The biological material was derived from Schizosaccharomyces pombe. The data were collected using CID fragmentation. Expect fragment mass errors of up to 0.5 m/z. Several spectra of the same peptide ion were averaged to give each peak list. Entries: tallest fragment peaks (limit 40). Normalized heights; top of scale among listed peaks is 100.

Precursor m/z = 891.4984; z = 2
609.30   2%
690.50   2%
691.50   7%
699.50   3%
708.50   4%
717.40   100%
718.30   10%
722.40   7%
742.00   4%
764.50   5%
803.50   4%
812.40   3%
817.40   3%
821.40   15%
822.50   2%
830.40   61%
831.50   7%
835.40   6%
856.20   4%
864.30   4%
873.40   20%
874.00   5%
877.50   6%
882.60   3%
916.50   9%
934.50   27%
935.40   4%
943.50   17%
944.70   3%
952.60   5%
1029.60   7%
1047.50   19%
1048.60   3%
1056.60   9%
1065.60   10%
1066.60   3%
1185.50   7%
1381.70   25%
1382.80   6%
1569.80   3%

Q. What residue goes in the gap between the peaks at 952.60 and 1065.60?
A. Taking the difference yields 113.00, in agreement with leucine or isoleucine (L/I), residue mass 113.08.

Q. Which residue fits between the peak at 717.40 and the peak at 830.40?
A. The residue mass of leucine or isoleucine (L/I) is 113.08, which matches the gap of 113.00.

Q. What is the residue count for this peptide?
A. 16 residues long.

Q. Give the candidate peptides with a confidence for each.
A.
1. VLSTPVELILPSEQEK [0.99]

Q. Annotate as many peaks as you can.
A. 691.50 y12^2; 708.50 b7-H2O; 717.40 y6; 718.30 y6 13C; 742.00 y13^2; 812.40 y7-H2O; 821.40 b8-H2O; 822.50 b8-H2O 13C; 830.40 y7; 831.50 y7 13C; 882.60 precursor-H2O^2; 934.50 b9-H2O; 935.40 b9-H2O 13C; 943.50 y8; 952.60 b9; 1047.50 b10-H2O; 1048.60 b10-H2O 13C; 1056.60 y9; 1065.60 b10; 1066.60 b10 13C; 1185.50 y10; 1381.70 y12; 1382.80 y12 13C; 1569.80 y14

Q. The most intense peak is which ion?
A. m/z 717.40 is y6: the last 6 residues (PSEQEK), charge 1+.